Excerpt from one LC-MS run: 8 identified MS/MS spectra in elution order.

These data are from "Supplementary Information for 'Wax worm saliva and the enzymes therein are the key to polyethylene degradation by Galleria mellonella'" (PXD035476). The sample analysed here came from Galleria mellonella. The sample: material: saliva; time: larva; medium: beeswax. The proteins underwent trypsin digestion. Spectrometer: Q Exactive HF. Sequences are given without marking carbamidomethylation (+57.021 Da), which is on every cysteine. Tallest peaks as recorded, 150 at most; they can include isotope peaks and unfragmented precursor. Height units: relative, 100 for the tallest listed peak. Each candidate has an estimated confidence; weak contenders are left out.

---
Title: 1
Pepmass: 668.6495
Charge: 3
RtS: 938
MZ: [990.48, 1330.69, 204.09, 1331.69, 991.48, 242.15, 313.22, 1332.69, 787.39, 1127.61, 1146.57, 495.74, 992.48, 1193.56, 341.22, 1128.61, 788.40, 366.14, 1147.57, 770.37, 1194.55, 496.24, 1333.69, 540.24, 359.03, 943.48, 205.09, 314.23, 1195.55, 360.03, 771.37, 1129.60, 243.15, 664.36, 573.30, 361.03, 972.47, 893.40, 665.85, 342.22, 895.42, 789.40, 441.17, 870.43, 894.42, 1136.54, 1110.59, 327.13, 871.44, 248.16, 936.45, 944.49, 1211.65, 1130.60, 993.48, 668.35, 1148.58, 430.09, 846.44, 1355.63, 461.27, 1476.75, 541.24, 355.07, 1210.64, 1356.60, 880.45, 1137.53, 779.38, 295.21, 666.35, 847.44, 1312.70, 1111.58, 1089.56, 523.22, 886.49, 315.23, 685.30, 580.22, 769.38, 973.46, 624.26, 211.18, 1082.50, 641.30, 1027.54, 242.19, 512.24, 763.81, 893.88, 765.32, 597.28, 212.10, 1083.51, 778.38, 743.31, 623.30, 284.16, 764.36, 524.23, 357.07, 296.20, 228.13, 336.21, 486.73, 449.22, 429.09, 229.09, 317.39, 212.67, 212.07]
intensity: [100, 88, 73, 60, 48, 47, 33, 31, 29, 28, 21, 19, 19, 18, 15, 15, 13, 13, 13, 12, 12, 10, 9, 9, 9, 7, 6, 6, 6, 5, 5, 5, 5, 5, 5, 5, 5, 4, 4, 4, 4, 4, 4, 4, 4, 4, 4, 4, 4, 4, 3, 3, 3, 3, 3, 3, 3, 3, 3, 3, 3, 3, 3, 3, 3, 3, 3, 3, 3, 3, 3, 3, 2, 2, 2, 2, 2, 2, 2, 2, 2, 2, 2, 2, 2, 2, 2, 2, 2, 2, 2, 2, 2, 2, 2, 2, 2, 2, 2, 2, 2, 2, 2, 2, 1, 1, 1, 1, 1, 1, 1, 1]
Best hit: AIGVPNDN(HexNAc2Hex2Fuc1)VTK 0.90
Marked peaks: HexNAc at 204.09; HexNAc M+1 at 205.09; internal PN at 212.10; b3 at 242.15; b3 M+1 at 243.15; y2 at 248.16; a4 at 313.22; a4 M+1 at 314.23; internal PND at 327.13; b4 at 341.22; b4 M+1 at 342.22; HexHexNAc at 366.14; internal PNDN at 441.17; y4 at 461.27; internal PNDNV at 540.24; internal PNDNV M+1 at 541.24; Y1^2 at 665.85; Y1^2 M+1 at 666.35; b8-NH3 at 764.36; y7-H2O at 769.38; y7-NH3 at 770.37; y7-NH3 M+1 at 771.37; y7 at 787.39; y7 M+1 at 788.40; y7 M+2 at 789.40; b9 at 880.45; y9 at 943.48; y9 M+1 at 944.49; Y0 at 1127.61; Y0 M+1 at 1128.61; Y1 at 1330.69; Y1 M+1 at 1331.69; Y1 M+2 at 1332.69; Y1 M+3 at 1333.69; Y1+Fuc at 1476.75

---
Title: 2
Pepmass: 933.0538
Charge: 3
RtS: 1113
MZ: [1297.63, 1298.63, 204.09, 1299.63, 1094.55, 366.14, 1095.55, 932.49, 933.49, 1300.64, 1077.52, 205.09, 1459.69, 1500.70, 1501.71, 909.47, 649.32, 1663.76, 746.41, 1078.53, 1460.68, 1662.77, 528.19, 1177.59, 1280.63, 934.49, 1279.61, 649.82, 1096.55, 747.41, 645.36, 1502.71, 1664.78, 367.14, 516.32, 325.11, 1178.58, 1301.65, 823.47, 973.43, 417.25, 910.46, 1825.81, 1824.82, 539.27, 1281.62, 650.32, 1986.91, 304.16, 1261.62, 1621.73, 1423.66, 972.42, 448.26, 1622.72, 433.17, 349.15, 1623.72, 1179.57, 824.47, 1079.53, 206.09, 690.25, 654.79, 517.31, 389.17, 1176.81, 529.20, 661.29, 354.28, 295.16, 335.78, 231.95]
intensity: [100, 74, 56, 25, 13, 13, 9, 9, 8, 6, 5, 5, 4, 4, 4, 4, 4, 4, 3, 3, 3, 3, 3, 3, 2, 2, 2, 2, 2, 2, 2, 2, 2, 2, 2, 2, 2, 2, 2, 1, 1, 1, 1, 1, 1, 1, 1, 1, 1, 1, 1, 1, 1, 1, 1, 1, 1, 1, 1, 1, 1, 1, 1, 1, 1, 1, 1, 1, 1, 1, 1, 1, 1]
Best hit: AN(HexNAc2Hex8)YTEVIER 0.90
Marked peaks: HexNAc at 204.09; HexNAc M+1 at 205.09; HexNAc M+2 at 206.09; y2 at 304.16; HexHexNAc at 366.14; HexHexNAc M+1 at 367.14; y3 at 417.25; y4 at 516.32; y4 M+1 at 517.31; Hex2HexNAc at 528.19; y5 at 645.36; Y1^2 at 649.32; Y1^2 M+1 at 649.82; Y1^2 M+2 at 650.32; y6 at 746.41; y6 M+1 at 747.41; y7 at 909.47; Y0 at 1094.55; Y0 M+1 at 1095.55; Y0 M+2 at 1096.55; Y1 at 1297.63; Y1 M+1 at 1298.63; Y1 M+2 at 1299.63; Y1 M+3 at 1300.64; Y2 at 1500.70; Y2 M+1 at 1501.71; Y2 M+2 at 1502.71; Y3 at 1662.77; Y3 M+1 at 1663.76; Y4 at 1824.82

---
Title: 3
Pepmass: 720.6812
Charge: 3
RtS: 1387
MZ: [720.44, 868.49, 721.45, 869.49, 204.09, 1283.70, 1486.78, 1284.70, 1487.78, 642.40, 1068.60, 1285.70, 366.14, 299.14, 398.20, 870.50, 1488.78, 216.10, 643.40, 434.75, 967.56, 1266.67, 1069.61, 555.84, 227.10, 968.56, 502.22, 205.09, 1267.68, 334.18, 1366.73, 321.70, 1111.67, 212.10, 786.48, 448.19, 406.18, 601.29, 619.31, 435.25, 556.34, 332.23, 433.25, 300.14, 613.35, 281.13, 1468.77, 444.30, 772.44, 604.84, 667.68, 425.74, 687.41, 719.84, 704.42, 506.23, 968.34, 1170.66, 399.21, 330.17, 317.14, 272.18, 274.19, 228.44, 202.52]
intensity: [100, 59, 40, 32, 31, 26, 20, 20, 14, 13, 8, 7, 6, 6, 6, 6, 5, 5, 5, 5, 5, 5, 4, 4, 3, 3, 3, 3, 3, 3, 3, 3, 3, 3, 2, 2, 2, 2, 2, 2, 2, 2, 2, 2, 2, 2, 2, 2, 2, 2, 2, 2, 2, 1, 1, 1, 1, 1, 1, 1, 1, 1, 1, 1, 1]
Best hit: NTTVPEPTGIVR, glycosylated (about 876 Da of glycan, composition uncertain) 0.90
Marked peaks: HexNAc at 204.09; HexNAc M+1 at 205.09; b2 at 216.10; internal PE at 227.10; y2 at 274.19; b3-H2O at 299.14; b3-H2O M+1 at 300.14; b3 at 317.14; y6^2 at 321.70; HexHexNAc at 366.14; b4-H2O at 398.20; b4-H2O M+1 at 399.21; y8-H2O^2 at 425.74; y8^2 at 434.75; y8^2 M+1 at 435.25; y4 at 444.30; y6 at 642.40; y6 M+1 at 643.40; y8 at 868.49; y8 M+1 at 869.49; y8 M+2 at 870.50; y9 at 967.56; y9 M+1 at 968.56; y10 at 1068.60; y10 M+1 at 1069.61; Y0 at 1283.70; Y0 M+1 at 1284.70; Y0 M+2 at 1285.70; Y1 at 1486.78; Y1 M+1 at 1487.78; Y1 M+2 at 1488.78

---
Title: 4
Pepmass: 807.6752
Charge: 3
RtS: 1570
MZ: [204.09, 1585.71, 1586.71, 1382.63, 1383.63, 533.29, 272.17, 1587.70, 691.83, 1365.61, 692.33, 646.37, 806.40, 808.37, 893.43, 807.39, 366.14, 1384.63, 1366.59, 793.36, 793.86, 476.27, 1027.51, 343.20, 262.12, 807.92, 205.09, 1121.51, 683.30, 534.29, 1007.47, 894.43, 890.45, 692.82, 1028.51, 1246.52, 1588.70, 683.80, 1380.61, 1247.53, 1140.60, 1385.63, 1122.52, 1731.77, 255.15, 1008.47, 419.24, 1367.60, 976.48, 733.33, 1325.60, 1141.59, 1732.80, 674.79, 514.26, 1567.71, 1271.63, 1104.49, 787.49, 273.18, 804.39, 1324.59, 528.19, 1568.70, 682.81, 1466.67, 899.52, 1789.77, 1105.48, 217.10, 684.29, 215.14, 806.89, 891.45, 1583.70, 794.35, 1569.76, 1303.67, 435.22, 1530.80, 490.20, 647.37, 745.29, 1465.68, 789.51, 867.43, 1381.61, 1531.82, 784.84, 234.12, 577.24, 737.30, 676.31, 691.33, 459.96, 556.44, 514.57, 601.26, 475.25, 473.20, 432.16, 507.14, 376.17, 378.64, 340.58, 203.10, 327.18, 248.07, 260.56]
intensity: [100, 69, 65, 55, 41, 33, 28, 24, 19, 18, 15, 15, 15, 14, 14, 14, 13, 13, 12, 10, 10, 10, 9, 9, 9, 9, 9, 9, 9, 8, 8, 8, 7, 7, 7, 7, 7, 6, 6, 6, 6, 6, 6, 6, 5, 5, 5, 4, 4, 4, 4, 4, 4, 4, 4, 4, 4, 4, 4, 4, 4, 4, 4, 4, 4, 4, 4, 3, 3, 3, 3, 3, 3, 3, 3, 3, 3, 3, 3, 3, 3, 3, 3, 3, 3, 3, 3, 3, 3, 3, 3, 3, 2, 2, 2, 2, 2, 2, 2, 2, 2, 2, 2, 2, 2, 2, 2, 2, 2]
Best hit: FNNNSCLGGFPR with an N-glycan of composition HexNAc2Hex3Fuc1 (+1038.375 Da); the site is not settled 0.90
Marked peaks: HexNAc at 204.09; HexNAc M+1 at 205.09; a2 at 234.12; y2-NH3 at 255.15; b2 at 262.12; y2 at 272.17; y2 M+1 at 273.18; HexHexNAc at 366.14; b3 at 376.17; y3 at 419.24; y4 at 476.27; b4 at 490.20; Hex2HexNAc at 528.19; y5 at 533.29; y5 M+1 at 534.29; b5 at 577.24; y6 at 646.37; y6 M+1 at 647.37; Y0^2 at 691.83; Y0^2 M+1 at 692.33; Y0^2 M+2 at 692.82; Y1^2 at 793.36; Y1^2 M+1 at 793.86; y8 at 893.43; y8 M+1 at 894.43; y9 at 1007.47; y9 M+1 at 1008.47; y10-NH3 at 1104.49; y10 at 1121.51; y10 M+1 at 1122.52; Y0 at 1382.63; Y0 M+1 at 1383.63; Y0 M+2 at 1384.63; Y0 M+3 at 1385.63; Y1 at 1585.71; Y1 M+1 at 1586.71; Y1 M+2 at 1587.70; Y1 M+3 at 1588.70; Y1+Fuc at 1731.77

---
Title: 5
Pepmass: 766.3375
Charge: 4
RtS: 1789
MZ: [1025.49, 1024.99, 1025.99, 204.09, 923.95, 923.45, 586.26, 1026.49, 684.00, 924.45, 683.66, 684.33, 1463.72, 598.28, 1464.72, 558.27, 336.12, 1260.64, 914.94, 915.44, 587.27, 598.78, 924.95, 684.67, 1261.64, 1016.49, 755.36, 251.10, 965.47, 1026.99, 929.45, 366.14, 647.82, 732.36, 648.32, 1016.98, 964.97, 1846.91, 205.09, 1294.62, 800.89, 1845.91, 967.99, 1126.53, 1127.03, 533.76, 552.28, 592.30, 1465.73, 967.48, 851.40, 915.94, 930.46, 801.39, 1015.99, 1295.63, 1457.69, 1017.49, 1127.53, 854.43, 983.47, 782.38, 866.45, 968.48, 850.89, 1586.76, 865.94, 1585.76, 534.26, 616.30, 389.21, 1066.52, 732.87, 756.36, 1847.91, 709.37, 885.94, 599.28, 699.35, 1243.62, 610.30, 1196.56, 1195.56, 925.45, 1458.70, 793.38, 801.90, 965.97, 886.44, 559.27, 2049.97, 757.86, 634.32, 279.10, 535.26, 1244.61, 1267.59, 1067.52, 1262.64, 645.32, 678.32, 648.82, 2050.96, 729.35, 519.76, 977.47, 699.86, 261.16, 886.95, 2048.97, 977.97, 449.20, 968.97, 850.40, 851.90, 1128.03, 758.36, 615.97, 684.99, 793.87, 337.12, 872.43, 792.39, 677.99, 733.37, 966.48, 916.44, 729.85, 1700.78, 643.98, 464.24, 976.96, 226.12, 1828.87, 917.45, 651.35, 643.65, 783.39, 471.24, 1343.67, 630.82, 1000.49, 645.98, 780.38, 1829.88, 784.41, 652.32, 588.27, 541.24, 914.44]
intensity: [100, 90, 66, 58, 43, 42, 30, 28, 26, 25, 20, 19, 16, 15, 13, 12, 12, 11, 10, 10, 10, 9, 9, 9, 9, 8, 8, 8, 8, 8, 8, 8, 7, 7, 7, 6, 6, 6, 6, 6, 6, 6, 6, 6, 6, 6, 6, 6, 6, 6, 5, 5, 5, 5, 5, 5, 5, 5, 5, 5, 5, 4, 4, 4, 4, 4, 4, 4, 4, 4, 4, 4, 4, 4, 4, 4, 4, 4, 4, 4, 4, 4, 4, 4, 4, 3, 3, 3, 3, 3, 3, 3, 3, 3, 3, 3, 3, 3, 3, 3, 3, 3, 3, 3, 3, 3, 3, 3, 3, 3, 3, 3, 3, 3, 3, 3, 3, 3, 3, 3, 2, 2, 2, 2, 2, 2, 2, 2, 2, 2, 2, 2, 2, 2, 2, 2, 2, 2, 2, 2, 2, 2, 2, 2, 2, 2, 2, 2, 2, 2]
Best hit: DYGLHPVFHEVYGAN(HexNAc2Hex5)K 0.90
Marked peaks: HexNAc at 204.09; HexNAc M+1 at 205.09; a2 at 251.10; y2 at 261.16; b2 at 279.10; b3 at 336.12; b3 M+1 at 337.12; HexHexNAc at 366.14; y4 at 389.21; b4 at 449.20; internal YGLH at 471.24; b9^2 at 533.76; b9^2 M+1 at 534.26; y5-NH3 at 535.26; y5 at 552.28; a5 at 558.27; a5 M+1 at 559.27; b5 at 586.26; b5 M+1 at 587.27; b5 M+2 at 588.27; b10^2 at 598.28; b10^2 M+1 at 598.78; b10^2 M+2 at 599.28; internal PVFHE at 610.30; Y0^3 at 615.97; Y0^3 M+1 at 616.30; y11^2 at 630.82; y6-NH3 at 634.32; b11^2 at 647.82; b11^2 M+1 at 648.32; b11^2 M+2 at 648.82; y6 at 651.35; Y1^3 at 683.66; Y1^3 M+1 at 684.00; Y1^3 M+2 at 684.33; Y1^3 M+3 at 684.67; y12^2 at 699.35; y12^2 M+1 at 699.86; internal PVFHEV at 709.37; b12^2 at 729.35; b12^2 M+1 at 729.85; b13^2 at 757.86; b13^2 M+1 at 758.36; b7 at 782.38; b7 M+1 at 783.39; y14^2 at 784.41; b14^2 at 793.38; b15^2 at 850.40; y15^2 at 865.94; y15^2 M+1 at 866.45; Y0^2 at 923.45; Y0^2 M+1 at 923.95; Y0^2 M+2 at 924.45; Y0^2 M+3 at 924.95; b8 at 929.45; b8 M+1 at 930.46; Y1^2 at 1024.99; Y1^2 M+1 at 1025.49; Y1^2 M+2 at 1025.99; Y1^2 M+3 at 1026.49; b9 at 1066.52; b9 M+1 at 1067.52; Y2^2 at 1126.53; Y2^2 M+1 at 1127.03; Y2^2 M+2 at 1127.53; Y2^2 M+3 at 1128.03; b10 at 1195.56; b10 M+1 at 1196.56; y11-NH3 at 1243.62; y11 at 1260.64; y11 M+1 at 1261.64; y11 M+2 at 1262.64; b11 at 1294.62; b11 M+1 at 1295.63; b12 at 1457.69; b12 M+1 at 1458.70; b14 at 1585.76; b14 M+1 at 1586.76; Y0 at 1845.91; Y0 M+1 at 1846.91; Y0 M+2 at 1847.91; Y1 at 2048.97; Y1 M+1 at 2049.97; Y1 M+2 at 2050.96

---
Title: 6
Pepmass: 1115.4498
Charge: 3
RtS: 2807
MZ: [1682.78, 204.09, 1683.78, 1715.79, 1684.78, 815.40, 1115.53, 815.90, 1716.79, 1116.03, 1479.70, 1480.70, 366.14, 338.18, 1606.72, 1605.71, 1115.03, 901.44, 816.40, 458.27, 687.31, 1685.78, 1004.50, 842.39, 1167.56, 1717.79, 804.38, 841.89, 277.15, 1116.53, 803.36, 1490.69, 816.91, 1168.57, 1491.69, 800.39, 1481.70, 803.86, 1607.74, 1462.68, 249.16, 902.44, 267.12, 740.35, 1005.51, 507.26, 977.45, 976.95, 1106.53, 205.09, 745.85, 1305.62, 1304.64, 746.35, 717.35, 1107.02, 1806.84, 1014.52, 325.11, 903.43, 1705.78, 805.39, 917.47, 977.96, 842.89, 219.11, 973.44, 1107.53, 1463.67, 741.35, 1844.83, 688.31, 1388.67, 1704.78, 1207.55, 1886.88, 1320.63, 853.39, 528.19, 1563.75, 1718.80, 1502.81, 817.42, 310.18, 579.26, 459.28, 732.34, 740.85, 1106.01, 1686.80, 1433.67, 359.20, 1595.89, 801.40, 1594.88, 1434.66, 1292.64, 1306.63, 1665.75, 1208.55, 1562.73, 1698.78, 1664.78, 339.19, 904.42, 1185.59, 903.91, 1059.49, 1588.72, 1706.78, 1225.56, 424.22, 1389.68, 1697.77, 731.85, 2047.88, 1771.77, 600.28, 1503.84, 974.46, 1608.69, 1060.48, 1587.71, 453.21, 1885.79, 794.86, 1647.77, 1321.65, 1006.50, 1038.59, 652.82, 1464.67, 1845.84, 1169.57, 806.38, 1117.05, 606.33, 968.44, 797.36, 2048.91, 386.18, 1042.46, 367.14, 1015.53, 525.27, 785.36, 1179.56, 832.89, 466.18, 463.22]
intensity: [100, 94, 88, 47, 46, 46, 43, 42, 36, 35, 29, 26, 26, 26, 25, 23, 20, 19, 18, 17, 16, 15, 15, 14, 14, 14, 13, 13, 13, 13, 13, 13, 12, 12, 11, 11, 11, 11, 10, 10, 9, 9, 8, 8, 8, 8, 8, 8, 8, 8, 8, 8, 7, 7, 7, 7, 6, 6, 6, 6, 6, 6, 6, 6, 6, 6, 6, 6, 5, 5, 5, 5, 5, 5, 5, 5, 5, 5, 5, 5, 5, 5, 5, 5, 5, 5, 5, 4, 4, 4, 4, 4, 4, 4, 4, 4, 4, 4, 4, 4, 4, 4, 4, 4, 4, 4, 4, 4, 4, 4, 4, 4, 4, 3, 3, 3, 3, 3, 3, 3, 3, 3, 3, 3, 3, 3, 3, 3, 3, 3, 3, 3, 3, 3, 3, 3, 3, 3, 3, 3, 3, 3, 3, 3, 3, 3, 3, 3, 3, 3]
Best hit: YMGN(HexNAc2Hex9)LTLSFDYR 0.90
Marked peaks: HexNAc at 204.09; HexNAc M+1 at 205.09; a2 at 267.12; y2 at 338.18; y2 M+1 at 339.19; HexHexNAc at 366.14; HexHexNAc M+1 at 367.14; y3 at 453.21; internal LSFD at 463.22; b4 at 466.18; Hex2HexNAc at 528.19; b5 at 579.26; y4 at 600.28; y5 at 687.31; y5 M+1 at 688.31; Y0^2 at 740.35; Y0^2 M+1 at 740.85; Y0^2 M+2 at 741.35; y6 at 800.39; y6 M+1 at 801.40; Y1^2 at 841.89; Y1^2 M+1 at 842.39; Y1^2 M+2 at 842.89; y7 at 901.44; y7 M+1 at 902.44; y8 at 1014.52; y8 M+1 at 1015.53; y10 at 1185.59; Y0 at 1479.70; Y0 M+1 at 1480.70; Y0 M+2 at 1481.70; Y1 at 1682.78; Y1 M+1 at 1683.78; Y1 M+2 at 1684.78; Y1 M+3 at 1685.78; Y3 at 2047.88

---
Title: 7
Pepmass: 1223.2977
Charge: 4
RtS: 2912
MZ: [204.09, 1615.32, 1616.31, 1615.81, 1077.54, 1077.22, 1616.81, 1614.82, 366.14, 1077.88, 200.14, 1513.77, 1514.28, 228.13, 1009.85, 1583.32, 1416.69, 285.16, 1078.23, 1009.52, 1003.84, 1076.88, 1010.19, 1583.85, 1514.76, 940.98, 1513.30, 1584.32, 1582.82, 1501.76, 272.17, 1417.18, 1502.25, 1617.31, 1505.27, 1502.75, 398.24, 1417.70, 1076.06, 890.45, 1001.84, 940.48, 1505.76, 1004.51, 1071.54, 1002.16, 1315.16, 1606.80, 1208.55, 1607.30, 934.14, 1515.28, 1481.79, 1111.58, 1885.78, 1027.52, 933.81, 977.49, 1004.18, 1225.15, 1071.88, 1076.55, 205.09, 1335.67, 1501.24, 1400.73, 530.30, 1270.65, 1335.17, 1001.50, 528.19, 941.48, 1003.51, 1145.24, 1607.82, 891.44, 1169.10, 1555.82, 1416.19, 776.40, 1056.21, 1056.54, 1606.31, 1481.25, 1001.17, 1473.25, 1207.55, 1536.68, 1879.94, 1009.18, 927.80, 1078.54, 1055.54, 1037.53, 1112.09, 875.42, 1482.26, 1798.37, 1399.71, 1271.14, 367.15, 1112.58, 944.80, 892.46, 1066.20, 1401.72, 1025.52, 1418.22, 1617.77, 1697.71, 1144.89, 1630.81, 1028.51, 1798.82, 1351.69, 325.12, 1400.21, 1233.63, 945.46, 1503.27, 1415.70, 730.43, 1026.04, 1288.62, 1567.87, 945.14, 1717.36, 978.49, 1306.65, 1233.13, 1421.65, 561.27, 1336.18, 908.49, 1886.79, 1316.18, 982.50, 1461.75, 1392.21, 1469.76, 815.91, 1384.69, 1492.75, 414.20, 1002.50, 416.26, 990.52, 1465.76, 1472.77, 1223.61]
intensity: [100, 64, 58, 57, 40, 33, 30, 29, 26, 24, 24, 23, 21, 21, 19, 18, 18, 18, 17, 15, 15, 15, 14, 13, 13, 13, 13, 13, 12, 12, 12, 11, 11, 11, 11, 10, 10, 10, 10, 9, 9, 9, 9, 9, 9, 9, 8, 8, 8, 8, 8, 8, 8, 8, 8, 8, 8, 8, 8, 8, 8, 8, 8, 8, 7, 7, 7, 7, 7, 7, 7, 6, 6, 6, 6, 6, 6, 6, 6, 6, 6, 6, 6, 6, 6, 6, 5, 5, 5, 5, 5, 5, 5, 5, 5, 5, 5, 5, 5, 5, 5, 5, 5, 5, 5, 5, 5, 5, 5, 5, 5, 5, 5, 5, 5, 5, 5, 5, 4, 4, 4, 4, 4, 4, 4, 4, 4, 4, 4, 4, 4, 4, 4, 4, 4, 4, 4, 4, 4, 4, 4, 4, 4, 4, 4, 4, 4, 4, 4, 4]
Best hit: NIGLYEN(HexNAc2Hex9)ATAVHLTIQM(ox)LHNNYQVPR 0.90
Marked peaks: a2 at 200.14; HexNAc at 204.09; HexNAc M+1 at 205.09; b2 at 228.13; y2 at 272.17; b3 at 285.16; HexHexNAc at 366.14; HexHexNAc M+1 at 367.15; b4 at 398.24; Hex2HexNAc at 528.19; y6 at 776.40; b8 at 875.42; y7 at 890.45; y15^2 at 940.48; y15^2 M+1 at 940.98; y15^2 M+2 at 941.48; Y0^3 at 1009.18; Y0^3 M+1 at 1009.52; Y0^3 M+2 at 1009.85; Y0^3 M+3 at 1010.19; y17^2 at 1025.52; y8 at 1027.52; y18^2 at 1076.06; y18^2 M+1 at 1076.55; y19^2 at 1111.58; y19^2 M+1 at 1112.09; y19^2 M+2 at 1112.58; y21^2 at 1233.13; y21^2 M+1 at 1233.63; y11-CH4SO at 1351.69; y24^2 at 1399.71; y24^2 M+1 at 1400.21; y24^2 M+2 at 1400.73; y11 at 1415.70; Y1^2 at 1614.82; Y1^2 M+1 at 1615.32; Y1^2 M+2 at 1615.81; Y1^2 M+3 at 1616.31; y15 at 1879.94

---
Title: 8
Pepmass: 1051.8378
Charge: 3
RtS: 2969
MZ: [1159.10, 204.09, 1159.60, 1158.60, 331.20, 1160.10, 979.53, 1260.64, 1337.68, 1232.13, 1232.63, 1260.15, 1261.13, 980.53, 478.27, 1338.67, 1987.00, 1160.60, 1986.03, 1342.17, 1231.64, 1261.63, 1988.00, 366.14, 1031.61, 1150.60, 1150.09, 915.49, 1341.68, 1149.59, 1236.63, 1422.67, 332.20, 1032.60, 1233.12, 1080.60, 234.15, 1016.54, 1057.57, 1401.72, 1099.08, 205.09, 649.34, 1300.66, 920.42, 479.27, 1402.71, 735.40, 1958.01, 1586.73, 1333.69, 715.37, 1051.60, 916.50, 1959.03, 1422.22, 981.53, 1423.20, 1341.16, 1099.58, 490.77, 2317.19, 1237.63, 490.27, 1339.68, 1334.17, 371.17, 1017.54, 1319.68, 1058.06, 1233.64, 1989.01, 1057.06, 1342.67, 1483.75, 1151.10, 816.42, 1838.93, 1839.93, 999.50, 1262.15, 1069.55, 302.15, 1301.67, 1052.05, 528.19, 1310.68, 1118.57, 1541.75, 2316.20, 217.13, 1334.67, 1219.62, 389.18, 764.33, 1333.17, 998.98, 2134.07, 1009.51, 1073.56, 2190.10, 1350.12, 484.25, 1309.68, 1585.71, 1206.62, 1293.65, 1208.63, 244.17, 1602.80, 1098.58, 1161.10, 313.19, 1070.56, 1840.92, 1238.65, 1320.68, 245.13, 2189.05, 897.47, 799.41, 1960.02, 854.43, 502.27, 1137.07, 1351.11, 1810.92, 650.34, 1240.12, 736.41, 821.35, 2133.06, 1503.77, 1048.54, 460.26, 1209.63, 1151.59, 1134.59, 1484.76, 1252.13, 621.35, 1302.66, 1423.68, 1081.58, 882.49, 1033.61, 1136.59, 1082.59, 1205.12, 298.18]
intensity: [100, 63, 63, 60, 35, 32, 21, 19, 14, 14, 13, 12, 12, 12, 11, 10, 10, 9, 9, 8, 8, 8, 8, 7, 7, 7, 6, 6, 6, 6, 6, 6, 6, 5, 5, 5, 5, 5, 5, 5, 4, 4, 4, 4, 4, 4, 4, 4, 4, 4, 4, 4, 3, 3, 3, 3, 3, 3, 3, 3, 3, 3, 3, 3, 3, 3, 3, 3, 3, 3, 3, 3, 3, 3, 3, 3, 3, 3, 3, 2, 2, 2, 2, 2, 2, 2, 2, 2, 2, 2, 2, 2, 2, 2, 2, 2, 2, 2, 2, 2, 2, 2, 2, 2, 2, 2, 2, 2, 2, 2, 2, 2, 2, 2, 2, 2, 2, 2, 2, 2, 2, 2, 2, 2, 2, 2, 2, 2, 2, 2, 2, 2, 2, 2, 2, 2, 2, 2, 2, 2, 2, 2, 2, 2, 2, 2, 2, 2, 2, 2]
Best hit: RQN(HexNAc2Hex3Fuc1)ITVTGYTPFGSLFPSK picked at isotope +2 0.90
Marked peaks: HexNAc at 204.09; HexNAc M+1 at 205.09; internal PF-CO at 217.13; y2 at 234.15; internal PF at 245.13; internal PFG at 302.15; y3-H2O at 313.19; y3 at 331.20; y3 M+1 at 332.20; HexHexNAc at 366.14; internal PFGS at 389.18; y4-H2O at 460.26; y4 at 478.27; y4 M+1 at 479.27; y9^2 at 490.27; y9^2 M+1 at 490.77; internal PFGSL at 502.27; Hex2HexNAc at 528.19; internal PFGSLF at 649.34; internal PFGSLF M+1 at 650.34; y7 at 735.40; y7 M+1 at 736.41; y8 at 882.49; y9 at 979.53; y9 M+1 at 980.53; y9 M+2 at 981.53; Y0^2 at 1057.06; Y0^2 M+1 at 1057.57; Y0^2 M+2 at 1058.06; b10 at 1134.59; Y1^2 at 1158.60; Y1^2 M+1 at 1159.10; Y1^2 M+2 at 1159.60; Y1^2 M+3 at 1160.10; b11 at 1231.64; Y2^2 at 1260.15; y12 at 1300.66; y12 M+1 at 1301.67; Y2+Fuc^2 at 1333.17; Y3^2 at 1341.16; y13 at 1401.72; y14-NH3 at 1483.75; y14-NH3 M+1 at 1484.76; Y1 at 2316.20; Y1 M+1 at 2317.19